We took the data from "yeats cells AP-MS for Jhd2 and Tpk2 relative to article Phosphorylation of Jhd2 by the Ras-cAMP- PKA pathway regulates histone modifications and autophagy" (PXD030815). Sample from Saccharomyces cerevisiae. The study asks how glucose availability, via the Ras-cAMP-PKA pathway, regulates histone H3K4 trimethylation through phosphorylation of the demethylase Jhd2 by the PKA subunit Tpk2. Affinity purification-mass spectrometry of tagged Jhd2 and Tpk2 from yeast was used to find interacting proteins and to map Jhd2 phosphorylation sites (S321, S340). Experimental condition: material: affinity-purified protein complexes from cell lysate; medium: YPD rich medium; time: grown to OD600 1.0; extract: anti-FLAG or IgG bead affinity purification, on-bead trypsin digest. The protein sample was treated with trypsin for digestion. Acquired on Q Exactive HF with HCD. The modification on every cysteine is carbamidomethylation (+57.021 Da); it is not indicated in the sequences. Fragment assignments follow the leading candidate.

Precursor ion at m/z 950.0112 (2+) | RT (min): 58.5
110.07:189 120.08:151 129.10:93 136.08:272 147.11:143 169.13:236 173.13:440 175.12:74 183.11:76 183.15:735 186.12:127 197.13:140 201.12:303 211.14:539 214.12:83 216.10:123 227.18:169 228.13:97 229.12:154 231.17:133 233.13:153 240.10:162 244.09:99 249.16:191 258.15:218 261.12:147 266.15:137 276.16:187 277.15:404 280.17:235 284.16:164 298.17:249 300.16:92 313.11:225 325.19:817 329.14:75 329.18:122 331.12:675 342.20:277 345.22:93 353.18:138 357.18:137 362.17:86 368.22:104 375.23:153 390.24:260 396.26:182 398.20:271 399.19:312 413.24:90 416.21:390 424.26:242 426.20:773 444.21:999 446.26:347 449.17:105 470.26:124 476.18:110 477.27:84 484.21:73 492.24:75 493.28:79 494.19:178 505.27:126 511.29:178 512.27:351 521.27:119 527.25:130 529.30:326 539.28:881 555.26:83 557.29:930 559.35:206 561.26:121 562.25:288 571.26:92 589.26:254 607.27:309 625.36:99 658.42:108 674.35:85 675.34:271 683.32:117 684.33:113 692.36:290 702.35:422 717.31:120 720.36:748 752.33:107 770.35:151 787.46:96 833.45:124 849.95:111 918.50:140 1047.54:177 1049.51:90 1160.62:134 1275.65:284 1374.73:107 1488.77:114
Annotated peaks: 147.11: y1 +K, 276.16: y2 +E, 375.23: y3 +V, 446.26: y4 +A, 559.35: y5 +I, 658.42: y6 +V, 787.46: y7 +E, 918.50: y8 +M, 1047.54: y9 +E, 1160.62: y10 +L, 1275.65: y11 +D, 1374.73: y12 +V, 1488.77: y13 +N, 849.95: y15++ +PL, 201.12: b2 +SL, 298.17: b3 +P, 129.10: y1-H2O, 258.15: y2-H2O, 183.11: b2-H2O, 280.17: b3-H2O, 173.13: a2
Proposed sequence: SLPLNVDLEMEVIAVEK, high, 99%
Explained intensity: 17% | Backbone bonds with an ion: 15 of 16 | Protein: Protein MMF1, mitochondrial (MMF1, P40185)